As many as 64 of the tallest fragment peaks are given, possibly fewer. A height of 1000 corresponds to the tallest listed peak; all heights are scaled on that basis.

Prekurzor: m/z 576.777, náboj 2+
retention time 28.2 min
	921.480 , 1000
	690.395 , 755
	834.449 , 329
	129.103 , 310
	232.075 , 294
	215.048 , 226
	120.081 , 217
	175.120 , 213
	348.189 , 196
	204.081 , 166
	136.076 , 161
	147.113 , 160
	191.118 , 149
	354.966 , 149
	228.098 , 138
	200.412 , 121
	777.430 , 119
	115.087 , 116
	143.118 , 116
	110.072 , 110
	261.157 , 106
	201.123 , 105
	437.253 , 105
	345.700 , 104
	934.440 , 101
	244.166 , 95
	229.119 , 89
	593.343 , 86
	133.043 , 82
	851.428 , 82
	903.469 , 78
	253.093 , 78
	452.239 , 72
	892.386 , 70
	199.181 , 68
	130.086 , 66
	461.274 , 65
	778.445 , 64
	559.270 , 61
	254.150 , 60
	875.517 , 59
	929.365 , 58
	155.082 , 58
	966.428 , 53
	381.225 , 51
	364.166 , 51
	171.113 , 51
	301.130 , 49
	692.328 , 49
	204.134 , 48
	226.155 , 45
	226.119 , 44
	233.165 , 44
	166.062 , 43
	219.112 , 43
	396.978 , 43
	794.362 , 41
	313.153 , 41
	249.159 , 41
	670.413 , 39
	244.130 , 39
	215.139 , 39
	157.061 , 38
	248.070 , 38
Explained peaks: y1 +R at 175.120; y3 +YV at 437.253; y5 +GV at 593.343; y6 +P at 690.395; y6^2 at 345.700; y7 +S at 777.430; y8 +G at 834.449; y9 +S at 921.480; b2 +AC(cam) at 232.075; y9-H2O at 903.469; y9-H2O^2 at 452.239; a2 at 204.081; internal PG at 155.082; internal C(cam)S at 248.070; internal PGV at 254.150; imm. C(cam) at 133.043; imm. Y at 136.076
Top candidate: AC(cam)SGSPGVYVR
Reliability: 0.99
Modifications: carbamidomethylation on C2 | Elemental formula: C48H77N15O16S | Monoisotopic mass: 1151.5393 Da | Explained intensity: 48% | Bond coverage: 7 of 10 | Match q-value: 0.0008 | Protein match: 41 kDa zymogen (B1B5K0) | Protein's organism: Tenebrio molitor | Observed mass: 1151.539 Da

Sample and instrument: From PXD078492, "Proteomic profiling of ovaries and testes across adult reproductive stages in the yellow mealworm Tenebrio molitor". Sample origin: Tenebrio molitor. Sample details: material: ovary; time: 1 days post-eclosion. The protein sample was treated with trypsin for digestion. Fragmentation: HCD; instrument: Q Exactive HF.